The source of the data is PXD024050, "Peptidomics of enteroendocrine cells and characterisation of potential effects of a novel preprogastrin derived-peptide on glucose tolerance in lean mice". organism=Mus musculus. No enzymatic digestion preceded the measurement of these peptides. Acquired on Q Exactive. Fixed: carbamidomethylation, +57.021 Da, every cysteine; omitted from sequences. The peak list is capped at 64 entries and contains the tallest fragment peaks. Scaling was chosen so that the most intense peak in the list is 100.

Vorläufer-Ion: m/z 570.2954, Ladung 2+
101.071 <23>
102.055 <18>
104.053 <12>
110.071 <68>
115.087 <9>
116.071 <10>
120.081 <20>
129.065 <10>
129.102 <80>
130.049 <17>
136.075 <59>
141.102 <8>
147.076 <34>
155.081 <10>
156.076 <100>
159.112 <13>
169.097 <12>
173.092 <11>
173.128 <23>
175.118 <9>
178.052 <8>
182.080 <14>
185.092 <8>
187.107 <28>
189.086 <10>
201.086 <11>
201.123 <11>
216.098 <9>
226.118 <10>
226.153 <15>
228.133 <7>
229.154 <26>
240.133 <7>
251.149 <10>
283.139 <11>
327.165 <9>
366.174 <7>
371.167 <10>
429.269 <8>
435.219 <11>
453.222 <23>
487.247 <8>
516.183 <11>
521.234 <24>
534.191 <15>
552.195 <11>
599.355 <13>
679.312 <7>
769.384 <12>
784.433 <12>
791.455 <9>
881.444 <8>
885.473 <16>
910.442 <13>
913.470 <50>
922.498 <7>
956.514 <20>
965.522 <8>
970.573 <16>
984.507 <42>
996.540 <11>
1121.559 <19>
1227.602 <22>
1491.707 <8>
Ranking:
1) RSLLEGQEAH - very likely
PTMs: none
Chemical formula: C47H78N16O17
Monoisotopic mass: 1138.5731 Da
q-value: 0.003
Protein match: Keratin, type I cytoskeletal 19 (Krt19, P19001)
Location: 384-393
Order taken from the database: R1-E5, G6-Q7
Assignments: 156.076 [y1 +H] | 599.355 [b5] | 784.433 [b7 +GQ] | 913.470 [b8 +E] | 984.507 [b9 +A] | 885.473 [a8] | 956.514 [a9] | 101.071 [imm Q] | 102.055 [imm E] | 110.071 [imm H]